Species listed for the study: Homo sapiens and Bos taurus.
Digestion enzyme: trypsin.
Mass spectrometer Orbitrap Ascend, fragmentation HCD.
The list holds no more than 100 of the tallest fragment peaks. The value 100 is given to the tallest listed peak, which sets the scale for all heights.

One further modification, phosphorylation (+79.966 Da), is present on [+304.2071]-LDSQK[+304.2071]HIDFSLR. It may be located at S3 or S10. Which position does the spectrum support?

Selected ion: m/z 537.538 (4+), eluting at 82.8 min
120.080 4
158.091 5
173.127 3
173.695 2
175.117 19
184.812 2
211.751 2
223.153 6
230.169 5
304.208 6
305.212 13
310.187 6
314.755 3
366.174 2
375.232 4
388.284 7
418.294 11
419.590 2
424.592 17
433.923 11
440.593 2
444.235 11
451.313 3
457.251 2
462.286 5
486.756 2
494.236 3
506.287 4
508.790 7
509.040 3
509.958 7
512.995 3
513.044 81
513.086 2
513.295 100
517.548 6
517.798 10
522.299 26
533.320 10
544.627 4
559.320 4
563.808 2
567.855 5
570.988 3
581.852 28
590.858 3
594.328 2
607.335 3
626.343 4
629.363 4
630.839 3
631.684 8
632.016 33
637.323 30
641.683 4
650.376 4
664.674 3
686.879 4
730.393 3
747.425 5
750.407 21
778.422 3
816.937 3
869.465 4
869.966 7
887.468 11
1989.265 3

With the modification on S3 there is a fit to y4 at 522.299, y5 at 637.323 and y6 at 750.407; with it on S10 there is not. [+304.2071]-LDS[+79.9663]QK[+304.2071]HIDFSLR, with S3 as the site.

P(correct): 99%
Annotated peaks: [(120.080, "imm F"), (158.091, "y1-17"), (175.117, "y1"), (305.212, "tag ion"), (366.174, "int(HID)"), (375.232, "y3"), (418.294, "b1"), (440.593, "y8^3"), (444.235, "y7^2"), (513.044, "prec-98^4"), (513.295, "prec-98^4 iso1"), (522.299, "y4"), (533.320, "b2"), (581.852, "b5-98^2"), (630.839, "b5^2"), (637.323, "y5"), (650.376, "b6-98^2"), (730.393, "b4-98"), (750.407, "y6"), (887.468, "y7")]